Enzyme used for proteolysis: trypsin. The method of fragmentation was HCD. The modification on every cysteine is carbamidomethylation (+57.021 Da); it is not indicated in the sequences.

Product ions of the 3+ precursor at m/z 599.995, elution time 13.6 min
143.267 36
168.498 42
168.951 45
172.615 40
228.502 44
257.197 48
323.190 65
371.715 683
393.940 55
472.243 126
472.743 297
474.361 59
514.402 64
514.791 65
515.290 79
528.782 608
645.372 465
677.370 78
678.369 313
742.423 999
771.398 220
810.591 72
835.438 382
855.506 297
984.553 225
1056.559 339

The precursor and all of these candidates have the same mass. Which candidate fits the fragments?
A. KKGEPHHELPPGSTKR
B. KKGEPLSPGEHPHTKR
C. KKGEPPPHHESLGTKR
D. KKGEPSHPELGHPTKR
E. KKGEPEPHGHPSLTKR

(A)

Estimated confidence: confident, 99%
Peak assignments:
* 257.197 = b2
* 323.190 = y6²⁺
* 371.715 = y7²⁺
* 472.243 = b8²⁺
* 528.782 = b9²⁺
* 645.372 = y6
* 677.370 = b6
* 678.369 = y12²⁺
* 742.423 = y7
* 771.398 = y14²⁺
* 835.438 = y15²⁺
* 855.506 = y8
* 984.553 = y9
* 1056.559 = b9